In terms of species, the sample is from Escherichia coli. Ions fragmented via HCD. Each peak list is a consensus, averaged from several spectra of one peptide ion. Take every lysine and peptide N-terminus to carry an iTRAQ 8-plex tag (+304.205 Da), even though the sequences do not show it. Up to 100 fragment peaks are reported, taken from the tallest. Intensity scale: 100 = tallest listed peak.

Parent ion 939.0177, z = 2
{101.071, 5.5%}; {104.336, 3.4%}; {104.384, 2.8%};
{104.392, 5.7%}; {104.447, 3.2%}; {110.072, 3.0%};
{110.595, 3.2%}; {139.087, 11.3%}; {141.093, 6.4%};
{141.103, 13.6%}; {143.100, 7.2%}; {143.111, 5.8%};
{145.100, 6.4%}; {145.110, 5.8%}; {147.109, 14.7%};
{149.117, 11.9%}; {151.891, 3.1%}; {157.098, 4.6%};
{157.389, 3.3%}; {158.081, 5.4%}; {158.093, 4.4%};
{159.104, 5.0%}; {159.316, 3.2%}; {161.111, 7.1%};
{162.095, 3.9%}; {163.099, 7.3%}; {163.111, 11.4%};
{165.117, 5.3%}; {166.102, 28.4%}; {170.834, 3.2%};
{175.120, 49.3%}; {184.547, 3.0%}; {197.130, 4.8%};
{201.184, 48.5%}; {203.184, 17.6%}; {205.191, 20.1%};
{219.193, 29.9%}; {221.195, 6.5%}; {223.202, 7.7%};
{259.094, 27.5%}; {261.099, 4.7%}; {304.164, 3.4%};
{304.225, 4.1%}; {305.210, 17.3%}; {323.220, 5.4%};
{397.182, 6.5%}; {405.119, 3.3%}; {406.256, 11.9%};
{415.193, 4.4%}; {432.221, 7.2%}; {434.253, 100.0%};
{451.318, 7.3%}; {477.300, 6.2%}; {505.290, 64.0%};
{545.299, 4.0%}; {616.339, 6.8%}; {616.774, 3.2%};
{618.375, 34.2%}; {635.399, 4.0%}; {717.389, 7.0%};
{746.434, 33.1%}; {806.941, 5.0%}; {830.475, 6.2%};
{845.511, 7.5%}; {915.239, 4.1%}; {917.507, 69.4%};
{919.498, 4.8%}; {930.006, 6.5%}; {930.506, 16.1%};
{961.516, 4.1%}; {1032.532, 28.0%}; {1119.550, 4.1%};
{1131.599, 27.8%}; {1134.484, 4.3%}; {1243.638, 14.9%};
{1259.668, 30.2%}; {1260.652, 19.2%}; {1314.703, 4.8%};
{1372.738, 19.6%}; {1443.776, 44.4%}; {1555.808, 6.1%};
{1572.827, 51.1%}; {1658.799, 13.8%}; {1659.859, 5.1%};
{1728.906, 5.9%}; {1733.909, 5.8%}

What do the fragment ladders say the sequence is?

The precursor sits at m/z 939.0177 with charge 2+, so the neutral mass is 1876.021 Da.

y ions: C-terminus first, starting mass water plus a proton (19.018):
y1 175.120: +156.102 = R
y2 304.164: +129.044 = E
y3 432.221: +128.057 = Q
y4 545.299: +113.078 = L/I
y5 616.339: +71.040 = A
y6 717.389: +101.050 = T
y7 830.475: +113.086 = L/I
y8 917.507: +87.032 = S
y9 1032.532: +115.025 = D
y10 1131.599: +99.067 = V
y11 1259.668: +128.069 = Q
y12 1372.738: +113.070 = L/I
y13 1443.776: +71.038 = A
Spacing between the final y ion and MH+: 433.25 = E with the terminal +304.21

b series (read from the N-terminus; start 1.007, a proton):
b1 434.253: +433.246 = E with the terminal +304.21
b2 505.290: +71.037 = A
b3 618.375: +113.085 = L/I
b4 746.434: +128.059 = Q
b5 845.511: +99.077 = V

Sequence matched: EALQVDSLTAIQER (theoretical mass 1876.021 Da). Caveat: nothing in these steps tells L from I.

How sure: 0.99
Interpreted peaks:
| m/z | ion |
|---|---|
| 101.071 | immonium Q |
| 158.093 | y1-NH3 |
| 175.120 | y1 |
| 304.164 | y2 |
| 305.210 | whole tag |
| 406.256 | a1 |
| 415.193 | y3-NH3 |
| 432.221 | y3 |
| 434.253 | b1 |
| 477.300 | a2 |
| 505.290 | b2 |
| 545.299 | y4 |
| 616.339 | y5 |
| 618.375 | b3 |
| 717.389 | y6 |
| 746.434 | b4 |
| 830.475 | y7 |
| 845.511 | b5 |
| 917.507 | y8 |
| 930.006 | p-H2O^2 |
| 930.506 | p-NH3^2 |
| 1032.532 | y9 |
| 1131.599 | y10 |
| 1259.668 | y11 |
| 1260.652 | y11 13C |
| 1314.703 | b10-H2O |
| 1372.738 | y12 |
| 1443.776 | y13 |